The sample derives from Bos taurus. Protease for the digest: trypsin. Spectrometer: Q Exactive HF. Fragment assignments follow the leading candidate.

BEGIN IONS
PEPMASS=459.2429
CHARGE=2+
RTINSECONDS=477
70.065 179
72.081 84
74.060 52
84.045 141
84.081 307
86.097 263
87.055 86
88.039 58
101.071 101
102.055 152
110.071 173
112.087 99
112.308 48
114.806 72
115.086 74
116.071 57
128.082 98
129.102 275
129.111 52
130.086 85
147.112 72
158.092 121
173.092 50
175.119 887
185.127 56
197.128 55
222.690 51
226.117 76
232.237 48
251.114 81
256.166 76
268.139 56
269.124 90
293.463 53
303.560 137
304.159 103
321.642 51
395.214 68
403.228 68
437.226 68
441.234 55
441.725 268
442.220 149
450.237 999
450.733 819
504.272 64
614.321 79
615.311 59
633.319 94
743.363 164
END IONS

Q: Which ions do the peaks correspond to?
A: y1 (175.119), y2 (304.159), y3 (403.228), y4 (504.272), y5 (633.319), y6^2 (395.214), b5 (614.321), b6 (743.363), y1-NH3 (158.092), y5-H2O (615.311), b2-NH3 (268.139), a1 (101.071), p-H2O^2 (450.237), p-NH3^2 (450.733), imm(V) (72.081), imm(T) (74.060), imm(E-H2O) (84.045), imm(E) (102.055), imm(R-NH3) (112.087), imm(R) (129.111)

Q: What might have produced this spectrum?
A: QRETVER, probability 0.99

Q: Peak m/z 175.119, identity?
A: The peak at m/z 175.119 is the ion y1, which here means the last residue (R), charge 1+.